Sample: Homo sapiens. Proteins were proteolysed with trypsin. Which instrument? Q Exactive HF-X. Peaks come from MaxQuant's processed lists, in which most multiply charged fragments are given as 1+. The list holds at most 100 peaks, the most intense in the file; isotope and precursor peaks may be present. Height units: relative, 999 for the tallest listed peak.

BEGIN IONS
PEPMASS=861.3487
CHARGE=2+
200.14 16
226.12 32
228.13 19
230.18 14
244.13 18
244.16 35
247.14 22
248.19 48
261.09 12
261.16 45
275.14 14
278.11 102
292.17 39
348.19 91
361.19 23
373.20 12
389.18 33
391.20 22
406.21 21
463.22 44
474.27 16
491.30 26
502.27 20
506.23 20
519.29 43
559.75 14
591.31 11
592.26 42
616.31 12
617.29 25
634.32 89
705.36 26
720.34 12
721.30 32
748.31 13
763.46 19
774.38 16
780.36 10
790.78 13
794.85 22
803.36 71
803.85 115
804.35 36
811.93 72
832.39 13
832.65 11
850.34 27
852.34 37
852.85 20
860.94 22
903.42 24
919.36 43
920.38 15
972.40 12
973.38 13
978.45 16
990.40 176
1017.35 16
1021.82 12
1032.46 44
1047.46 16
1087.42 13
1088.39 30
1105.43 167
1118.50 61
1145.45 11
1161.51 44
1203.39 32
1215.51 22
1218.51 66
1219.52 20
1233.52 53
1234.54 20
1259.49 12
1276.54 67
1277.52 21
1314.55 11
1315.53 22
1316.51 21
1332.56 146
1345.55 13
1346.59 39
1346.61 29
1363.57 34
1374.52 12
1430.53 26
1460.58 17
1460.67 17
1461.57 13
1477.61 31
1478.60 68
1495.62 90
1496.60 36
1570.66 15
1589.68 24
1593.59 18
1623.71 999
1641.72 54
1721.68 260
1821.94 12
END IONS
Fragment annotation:
- 261.16: y2 +NK
- 348.19: y3 +S
- 463.22: y4 +D
- 592.26: y5 +E
- 721.30: y6 +E
- 850.34: y7 +E
- 1017.35: y8 +S[+79.9663]
- 1088.39: y9 +A
- 1203.39: y10 +D
- 1316.51: y11 +L
- 1430.53: y12 +N
- 1593.59: y13 +Y
- 292.17: b2 +KY
- 406.21: b3 +N
- 519.29: b4 +L
- 634.32: b5 +D
- 705.36: b6 +A
- 1259.49: b10
- 1374.52: b11 +D
- 244.13: y2-NH3
- 919.36: y8-H3PO4
- 990.40: y9-H3PO4
- 1105.43: y10-H3PO4
- 1218.51: y11-H3PO4
- 1332.56: y12-H3PO4
- 1495.62: y13-H3PO4
- 748.31: y13-H3PO4 2+
- 275.14: b2-NH3
- 389.18: b3-NH3
- 502.27: b4-NH3
- 616.31: b5-H2O
- 617.29: b5-NH3
- 774.38: b7-H3PO4
- 903.42: b8-H3PO4
- 1032.46: b9-H3PO4
- 1161.51: b10-H3PO4
- 1276.54: b11-H3PO4
- 1363.57: b12-H3PO4
- 1477.61: b13-H3PO4
- 491.30: a4
- 852.34: prec-H2O 2+
- 391.20: internal YNL
- 506.23: internal YNLD
Match: KYNLDAS[+79.9663]EEEDSNK
Posterior probability: 0.99
Mods: phosphorylation on S7; Precursor mass error: -0.0 ppm; Matched intensity: 40%; Bonds covered: 12 of 13; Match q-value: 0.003; From protein: Zinc finger Ran-binding domain-containing protein 2 (ZRANB2, O95218); Protein's organism: Homo sapiens; Termini: one end was not made by the enzyme